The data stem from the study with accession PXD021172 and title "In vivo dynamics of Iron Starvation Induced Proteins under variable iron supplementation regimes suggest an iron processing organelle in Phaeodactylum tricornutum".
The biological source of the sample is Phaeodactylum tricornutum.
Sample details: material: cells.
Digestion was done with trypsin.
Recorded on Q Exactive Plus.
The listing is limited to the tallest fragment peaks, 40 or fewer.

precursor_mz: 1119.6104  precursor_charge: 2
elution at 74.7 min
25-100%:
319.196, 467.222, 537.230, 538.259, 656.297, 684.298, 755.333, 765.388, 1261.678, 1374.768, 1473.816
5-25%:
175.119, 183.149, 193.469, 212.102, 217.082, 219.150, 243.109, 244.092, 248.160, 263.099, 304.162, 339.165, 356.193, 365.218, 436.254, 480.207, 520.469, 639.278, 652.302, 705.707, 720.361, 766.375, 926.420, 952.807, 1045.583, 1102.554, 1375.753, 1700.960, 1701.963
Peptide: [Gln->pyro-Glu]-QLNQANLVISEIRNETIATK, 99%
Calculated mass: 2237.2016 Da | Explained intensity: 52% | Backbone bonds with an ion: 10 of 19 | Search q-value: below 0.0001 | Observed mass: 2237.206 Da
Peaks accounted for:
b7: 765.39
b4: 467.22
y11: 1261.68
y13: 1473.82
b5: 538.26
y3: 319.20
y12: 1374.77
b3: 339.17
LNQ internal: 356.19
b6: 652.30
y2: 248.16
y15+i: 1701.96
NQ internal: 243.11
y15: 1700.96
y9: 1045.58
SE internal: 217.08
NE internal: 244.09